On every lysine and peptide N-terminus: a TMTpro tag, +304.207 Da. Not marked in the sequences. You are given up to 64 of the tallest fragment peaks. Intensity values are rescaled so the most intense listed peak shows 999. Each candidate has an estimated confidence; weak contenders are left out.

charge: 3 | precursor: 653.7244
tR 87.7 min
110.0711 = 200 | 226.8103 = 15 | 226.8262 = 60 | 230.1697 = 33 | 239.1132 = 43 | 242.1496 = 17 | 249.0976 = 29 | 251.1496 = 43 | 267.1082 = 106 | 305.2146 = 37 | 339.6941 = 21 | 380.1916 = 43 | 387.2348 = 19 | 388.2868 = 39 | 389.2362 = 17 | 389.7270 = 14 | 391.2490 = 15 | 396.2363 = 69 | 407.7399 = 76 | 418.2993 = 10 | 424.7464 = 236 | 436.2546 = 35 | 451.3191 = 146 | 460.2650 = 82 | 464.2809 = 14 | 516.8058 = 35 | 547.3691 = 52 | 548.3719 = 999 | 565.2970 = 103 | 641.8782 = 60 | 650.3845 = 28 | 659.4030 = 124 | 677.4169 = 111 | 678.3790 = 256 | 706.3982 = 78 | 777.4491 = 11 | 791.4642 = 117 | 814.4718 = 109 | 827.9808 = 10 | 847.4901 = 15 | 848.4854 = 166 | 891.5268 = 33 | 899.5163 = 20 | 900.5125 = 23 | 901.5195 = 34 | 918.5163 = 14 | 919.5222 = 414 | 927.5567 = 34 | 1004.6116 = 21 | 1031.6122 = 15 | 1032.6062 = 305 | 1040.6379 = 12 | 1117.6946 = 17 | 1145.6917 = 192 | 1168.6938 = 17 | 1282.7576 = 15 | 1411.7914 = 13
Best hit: MEIIGALLHEPK [99%]
Mods: only the fixed ones
Calculated mass: 1958.1520 Da
Precursor error: -0.3 ppm
Cleavages seen: 11 of 11
Source protein: ABC-type daunorubicin resistance ATP-binding protein (drrA, Q6MHF8)
Taxon: Bdellovibrio bacteriovorus
Residues the ladder does not order: none
Fragment assignments:
110.07 → H immonium
239.11 → internal HE-CO
242.15 → internal IGA
249.10 → internal HE-H2O
251.15 → internal LH
267.11 → internal HE
305.21 → tag ion
380.19 → internal LHE
407.74 → y4++
436.25 → b1
451.32 → y1
464.28 → y5++
548.37 → y2
565.30 → b2
641.88 → b9++
650.38 → a3
659.40 → y3-H2O
677.42 → y3
678.38 → b3
706.40 → b10++
791.46 → b4
814.47 → y4
848.49 → b5
891.53 → a6
901.52 → b6-H2O
919.52 → b6
927.56 → y5
1004.61 → a7
1032.61 → b7
1040.64 → y6
1117.69 → a8
1145.69 → b8
1168.69 → y8
1282.76 → b9
1411.79 → b10

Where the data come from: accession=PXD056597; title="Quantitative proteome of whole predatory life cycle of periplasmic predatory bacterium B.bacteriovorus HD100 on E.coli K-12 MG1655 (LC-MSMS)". This one is from Bdellovibrio bacteriovorus HD100. Digestion enzyme: trypsin. Acquired on Orbitrap Fusion Lumos.